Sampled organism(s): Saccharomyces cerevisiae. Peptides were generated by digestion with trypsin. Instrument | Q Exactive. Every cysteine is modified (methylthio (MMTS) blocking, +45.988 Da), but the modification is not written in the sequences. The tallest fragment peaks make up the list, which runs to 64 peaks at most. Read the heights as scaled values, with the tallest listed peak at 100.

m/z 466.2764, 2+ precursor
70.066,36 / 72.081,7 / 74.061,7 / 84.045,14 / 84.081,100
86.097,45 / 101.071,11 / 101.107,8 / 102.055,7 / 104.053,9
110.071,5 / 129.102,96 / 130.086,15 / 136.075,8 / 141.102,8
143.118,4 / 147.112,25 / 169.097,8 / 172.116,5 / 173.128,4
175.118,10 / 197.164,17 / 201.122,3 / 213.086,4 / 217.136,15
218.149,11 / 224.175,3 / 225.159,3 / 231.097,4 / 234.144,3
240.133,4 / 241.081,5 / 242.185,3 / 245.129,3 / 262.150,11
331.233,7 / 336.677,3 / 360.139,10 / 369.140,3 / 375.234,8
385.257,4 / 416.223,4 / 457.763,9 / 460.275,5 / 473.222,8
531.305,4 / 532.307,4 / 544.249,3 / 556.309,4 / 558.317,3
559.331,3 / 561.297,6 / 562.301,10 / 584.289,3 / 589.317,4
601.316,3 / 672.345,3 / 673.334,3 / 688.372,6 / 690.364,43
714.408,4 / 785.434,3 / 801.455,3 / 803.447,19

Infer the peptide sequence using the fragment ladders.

Precursor: m/z 466.2764; charge: 2+; neutral mass: 930.538 Da.

In the y series, reading runs from the C-terminus and begins at water plus a proton (19.018):
y1 147.112: +128.094 = K
y2 218.149: +71.037 = A
y3 331.233: +113.084 = L/I
y4 460.275: +129.042 = E
y5 589.317: +129.042 = E
y6 690.364: +101.047 = T
y7 803.447: +113.083 = L/I
From: last y ion; to: whole peptide (MH+); difference: 128.10 = K

The b-ion series, read from the N-terminus, with a start of 1.007 (one proton):
b2 242.185: +241.178 = a mass that would fit K + L/I
b ion 601.316: +359.131 = an unread stretch
b ion 785.434: +184.118 = a mass that would fit A + L/I
The gap from the last b ion to the whole peptide (MH+, less water) is 128.10, which corresponds to K

So the match is KITEELAK, and its mass works out to 930.539 Da. The masses do not tell L from I, so that choice is not read from the ladders.

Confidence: confident, 99%
Interpreted peaks:
74.061,immonium T
84.045,immonium E-H2O
84.081,immonium K-NH3
86.097,immonium L/I
101.107,a1
102.055,immonium E
129.102,y1-H2O
130.086,y1-NH3
147.112,y1
201.122,y2-NH3
218.149,y2
224.175,b2-H2O
225.159,b2-NH3
242.185,b2
331.233,y3
336.677,y6-H2O(2+)
360.139,TEE internal
457.763,precursor-NH3(2+)
460.275,y4
473.222,ITEE internal
584.289,b5-NH3
589.317,y5
601.316,b5
673.334,y6-NH3
690.364,y6
785.434,b7
803.447,y7